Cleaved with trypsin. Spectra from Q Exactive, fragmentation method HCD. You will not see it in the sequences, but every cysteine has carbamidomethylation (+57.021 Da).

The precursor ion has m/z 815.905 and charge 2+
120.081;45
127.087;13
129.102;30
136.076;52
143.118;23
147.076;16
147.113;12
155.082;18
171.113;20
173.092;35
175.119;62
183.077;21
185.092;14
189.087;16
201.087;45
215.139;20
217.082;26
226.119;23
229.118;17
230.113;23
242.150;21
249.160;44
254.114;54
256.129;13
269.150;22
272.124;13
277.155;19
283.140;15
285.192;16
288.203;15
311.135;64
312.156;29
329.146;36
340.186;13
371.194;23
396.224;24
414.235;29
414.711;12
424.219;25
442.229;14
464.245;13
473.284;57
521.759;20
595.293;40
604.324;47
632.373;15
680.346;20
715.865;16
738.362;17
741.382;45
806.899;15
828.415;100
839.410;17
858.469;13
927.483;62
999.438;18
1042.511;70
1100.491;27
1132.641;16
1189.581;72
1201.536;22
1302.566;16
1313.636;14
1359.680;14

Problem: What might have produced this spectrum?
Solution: EAAGLFDVSHMGQLR
Conf.: 99%

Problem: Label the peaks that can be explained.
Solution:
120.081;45 immonium F
127.087;13 ?
129.102;30 ?
136.076;52 ?
143.118;23 int(GL-CO)
147.076;16 ?
147.113;12 ?
155.082;18 ?
171.113;20 int(GL)
173.092;35 a2
175.119;62 y1
183.077;21 b2-H2O
185.092;14 ?
189.087;16 ?
201.087;45 b2
215.139;20 ?
217.082;26 ?
226.119;23 ?
229.118;17 ?
230.113;23 ?
242.150;21 int(QL)
249.160;44 ?
254.114;54 b3-H2O
256.129;13 ?
269.150;22 ?
272.124;13 b3
277.155;19 ?
283.140;15 ?
285.192;16 ?
288.203;15 y2
311.135;64 b4-H2O
312.156;29 ?
329.146;36 b4
340.186;13 ?
371.194;23 ?
396.224;24 ?
414.235;29 a5
414.711;12 y7++
424.219;25 b5-H2O
442.229;14 b5
464.245;13 y8++
473.284;57 y4
521.759;20 y9++
595.293;40 y10++
604.324;47 y5
632.373;15 ?
680.346;20 y12++
715.865;16 y13++
738.362;17 ?
741.382;45 y6
806.899;15 precursor-H2O++
828.415;100 y7
839.410;17 ?
858.469;13 ?
927.483;62 y8
999.438;18 ?
1042.511;70 y9
1100.491;27 ?
1132.641;16 ?
1189.581;72 y10
1201.536;22 ?
1302.566;16 ?
1313.636;14 ?
1359.680;14 y12
Further peaks fit a co-eluting peptide: DTITTTCTGVEMFR [z=2] - 217.082: b2, 738.362: y6, 839.410: y7, 999.438: y8, 1100.491: y9, 1201.536: y10